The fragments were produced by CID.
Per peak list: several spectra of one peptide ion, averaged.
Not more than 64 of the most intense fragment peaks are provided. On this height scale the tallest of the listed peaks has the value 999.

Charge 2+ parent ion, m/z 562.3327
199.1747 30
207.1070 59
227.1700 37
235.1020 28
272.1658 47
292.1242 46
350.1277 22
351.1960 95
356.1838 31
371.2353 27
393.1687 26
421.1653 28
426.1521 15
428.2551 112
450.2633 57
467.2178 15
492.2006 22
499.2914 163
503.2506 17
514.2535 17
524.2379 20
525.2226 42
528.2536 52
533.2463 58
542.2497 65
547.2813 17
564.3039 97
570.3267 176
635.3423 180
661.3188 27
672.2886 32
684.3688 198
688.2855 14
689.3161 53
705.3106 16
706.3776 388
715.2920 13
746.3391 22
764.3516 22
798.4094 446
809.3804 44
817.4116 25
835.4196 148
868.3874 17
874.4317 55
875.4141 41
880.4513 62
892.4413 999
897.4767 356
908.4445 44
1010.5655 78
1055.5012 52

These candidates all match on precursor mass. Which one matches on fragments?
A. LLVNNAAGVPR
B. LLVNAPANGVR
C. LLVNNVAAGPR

(A)
Matches among the b and y ions: 10 for A, 5 for B and 7 for C.

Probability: 99%
What each peak is: 199.1747 (a2); 227.1700 (b2); 272.1658 (y2); 371.2353 (y3); 428.2551 (y4); 499.2914 (y5); 570.3267 (y6); 684.3688 (y7); 798.4094 (y8); 880.4513 (y9-NH3); 897.4767 (y9); 1010.5655 (y10)